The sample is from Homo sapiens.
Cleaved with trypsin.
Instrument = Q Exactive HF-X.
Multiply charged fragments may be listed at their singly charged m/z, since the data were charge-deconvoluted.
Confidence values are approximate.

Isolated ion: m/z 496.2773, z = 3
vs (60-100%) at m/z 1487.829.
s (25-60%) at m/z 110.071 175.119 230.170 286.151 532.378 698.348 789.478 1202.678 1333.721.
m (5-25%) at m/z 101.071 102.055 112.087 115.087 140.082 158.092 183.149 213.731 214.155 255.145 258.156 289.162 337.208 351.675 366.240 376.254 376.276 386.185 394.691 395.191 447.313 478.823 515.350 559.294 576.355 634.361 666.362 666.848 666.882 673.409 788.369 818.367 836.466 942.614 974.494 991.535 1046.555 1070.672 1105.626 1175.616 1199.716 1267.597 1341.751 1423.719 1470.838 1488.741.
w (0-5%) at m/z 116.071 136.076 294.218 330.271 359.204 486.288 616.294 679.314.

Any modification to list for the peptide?
Yep: acetylation on the N-terminus and a TMT 6/10/11-plex tag on K9.

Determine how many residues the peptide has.
10 residues in total.

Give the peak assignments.
| m/z | ion |
|---|---|
| 101.071 | Imm-Q |
| 102.055 | a1 |
| 112.087 | Imm-R-17 |
| 158.092 | y1-17 |
| 175.119 | y1 |
| 230.170 | tag ion |
| 258.156 | a2 |
| 286.151 | b2 |
| 515.350 | y2-17 |
| 532.378 | y2 |
| 698.348 | b6 |
| 789.478 | y4 |
| 991.535 | y6 |

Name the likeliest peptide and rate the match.
[+42.0106]-SRPLSDQEK[+229.1629]R
Probability correct: 99%

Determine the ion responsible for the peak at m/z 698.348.
The ion b6 accounts for m/z 698.348: the first 6 residues (SRPLSD), charge 1+.

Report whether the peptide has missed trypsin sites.
The sequence shows 1: after K9.